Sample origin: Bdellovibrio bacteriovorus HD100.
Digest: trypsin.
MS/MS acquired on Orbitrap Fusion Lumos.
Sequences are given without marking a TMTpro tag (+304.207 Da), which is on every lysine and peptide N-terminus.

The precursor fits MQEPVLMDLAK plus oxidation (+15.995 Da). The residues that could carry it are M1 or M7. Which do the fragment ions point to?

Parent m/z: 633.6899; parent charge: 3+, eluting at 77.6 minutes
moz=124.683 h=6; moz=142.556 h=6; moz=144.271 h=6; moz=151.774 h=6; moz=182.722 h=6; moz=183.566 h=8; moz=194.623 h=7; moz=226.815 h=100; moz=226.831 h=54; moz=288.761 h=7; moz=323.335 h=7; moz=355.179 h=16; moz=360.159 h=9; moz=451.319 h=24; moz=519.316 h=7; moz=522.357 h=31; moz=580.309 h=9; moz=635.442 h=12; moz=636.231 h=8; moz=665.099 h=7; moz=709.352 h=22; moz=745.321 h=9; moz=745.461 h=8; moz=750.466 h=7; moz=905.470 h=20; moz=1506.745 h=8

The modification lies on M1, hence M(+15.99)QEPVLMDLAK. The fragment evidence, b2 at 580.309, b3 at 709.352 and b5 at 905.470, agrees with M1 but not with M7.

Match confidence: 99%
Identified fragments: 360.16 = int. LMD; 451.32 = y1; 522.36 = y2; 580.31 = b2; 635.44 = y3; 709.35 = b3; 750.47 = y4; 905.47 = b5